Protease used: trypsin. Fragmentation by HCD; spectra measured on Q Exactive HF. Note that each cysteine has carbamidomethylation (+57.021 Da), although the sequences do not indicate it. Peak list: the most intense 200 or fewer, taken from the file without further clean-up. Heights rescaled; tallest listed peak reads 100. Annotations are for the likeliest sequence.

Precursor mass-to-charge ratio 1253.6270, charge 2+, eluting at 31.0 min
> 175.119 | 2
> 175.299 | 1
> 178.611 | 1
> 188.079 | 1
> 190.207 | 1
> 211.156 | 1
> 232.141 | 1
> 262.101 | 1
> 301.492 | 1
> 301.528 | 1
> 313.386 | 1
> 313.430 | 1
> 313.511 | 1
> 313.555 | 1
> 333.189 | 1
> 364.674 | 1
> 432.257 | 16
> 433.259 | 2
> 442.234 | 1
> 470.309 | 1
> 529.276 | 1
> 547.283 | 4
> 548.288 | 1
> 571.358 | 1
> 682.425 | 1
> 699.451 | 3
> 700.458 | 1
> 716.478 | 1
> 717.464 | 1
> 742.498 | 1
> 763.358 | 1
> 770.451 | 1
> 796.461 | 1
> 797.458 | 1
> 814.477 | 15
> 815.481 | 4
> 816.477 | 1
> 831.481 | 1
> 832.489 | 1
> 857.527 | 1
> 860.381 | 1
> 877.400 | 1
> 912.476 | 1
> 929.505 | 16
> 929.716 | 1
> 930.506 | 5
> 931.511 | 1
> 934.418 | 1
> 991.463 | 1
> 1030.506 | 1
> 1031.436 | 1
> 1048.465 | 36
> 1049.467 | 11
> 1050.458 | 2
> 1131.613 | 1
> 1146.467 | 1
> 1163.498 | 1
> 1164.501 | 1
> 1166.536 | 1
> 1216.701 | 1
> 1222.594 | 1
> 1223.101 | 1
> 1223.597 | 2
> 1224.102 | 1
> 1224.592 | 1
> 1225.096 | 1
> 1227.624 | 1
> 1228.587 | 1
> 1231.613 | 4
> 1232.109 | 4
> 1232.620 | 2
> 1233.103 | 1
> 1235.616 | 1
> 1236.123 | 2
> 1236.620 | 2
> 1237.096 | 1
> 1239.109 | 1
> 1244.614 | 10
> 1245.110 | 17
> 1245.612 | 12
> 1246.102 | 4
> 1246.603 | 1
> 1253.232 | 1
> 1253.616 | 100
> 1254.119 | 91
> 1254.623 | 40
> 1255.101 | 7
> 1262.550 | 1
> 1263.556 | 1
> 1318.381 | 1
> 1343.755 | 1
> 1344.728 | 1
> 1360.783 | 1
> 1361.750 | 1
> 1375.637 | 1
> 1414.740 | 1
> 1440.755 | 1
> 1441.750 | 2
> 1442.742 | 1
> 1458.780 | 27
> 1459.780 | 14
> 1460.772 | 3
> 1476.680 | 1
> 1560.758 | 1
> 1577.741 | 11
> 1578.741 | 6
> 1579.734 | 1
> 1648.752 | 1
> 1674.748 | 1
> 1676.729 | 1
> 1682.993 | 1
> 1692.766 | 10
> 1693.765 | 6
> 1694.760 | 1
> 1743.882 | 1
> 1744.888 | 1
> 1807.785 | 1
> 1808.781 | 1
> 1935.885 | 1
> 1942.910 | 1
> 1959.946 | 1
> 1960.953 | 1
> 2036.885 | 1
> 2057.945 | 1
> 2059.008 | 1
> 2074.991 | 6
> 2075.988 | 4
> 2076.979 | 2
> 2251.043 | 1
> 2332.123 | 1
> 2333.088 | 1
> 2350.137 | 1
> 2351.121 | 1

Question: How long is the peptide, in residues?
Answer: Its length is 24 residues.

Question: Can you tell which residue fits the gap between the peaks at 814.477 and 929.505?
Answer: Spacing 115.028 -> aspartate (D), residue mass 115.027.

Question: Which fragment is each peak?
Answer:
175.119,y1 +R
232.141,y2 +G
333.189,y3 +T
432.257,y4 +V
547.283,y5 +D
763.358,y7 +SE
877.400,y8 +N
934.418,y9 +G
1048.465,y11 +GG
1163.498,y12 +D
1262.550,y13 +V
1375.637,y14 +I
1476.680,y15 +T
1577.741,y16 +T
1692.766,y17 +D
1807.785,y18 +D
1935.885,y19 +K
2251.043,y22 +TIT
2350.137,y23 +V
470.309,b4
571.358,b5 +T
699.451,b6 +K
814.477,b7 +D
929.505,b8 +D
1131.613,b10 +TT
1343.755,b12 +IV
1458.780,b13 +D
1743.882,b17
1959.946,b19 +SE
2074.991,b20 +D
2332.123,b23 +VTG
529.276,y5-18
860.381,y8-17
1031.436,y11-17
1146.467,y12-17
1674.748,y17-18
2333.088,y23-17
682.425,b6-17
796.461,b7-18
797.458,b7-17
912.476,b8-17
1440.755,b13-18
1441.750,b13-17
2057.945,b20-17
1244.614,p-18^2
1245.110,p-17^2
1253.616,p^2
433.259,y4 isotope
548.288,y5 isotope
700.458,b6 isotope
815.481,b7 isotope
930.506,b8 isotope
931.511,b8 2nd isotope
1049.467,y11 isotope
1164.501,y12 isotope
1245.612,p-17^2 isotope
1254.119,p^2 isotope
1254.623,p^2 2nd isotope
1263.556,y13 isotope
1442.742,b13-17 isotope
1459.780,b13 isotope
1460.772,b13 2nd isotope
1578.741,y16 isotope
1579.734,y16 2nd isotope
1693.765,y17 isotope
1694.760,y17 2nd isotope
1744.888,b17 isotope
1808.781,y18 isotope
1960.953,b19 isotope
2075.988,b20 isotope
2076.979,b20 2nd isotope
2351.121,y23 isotope

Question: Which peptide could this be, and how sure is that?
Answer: RVTITKDDTTIVDGGGNSEDVTGR (prob. 0.99)

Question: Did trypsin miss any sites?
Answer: Count: 2. Location: after R1 and K6.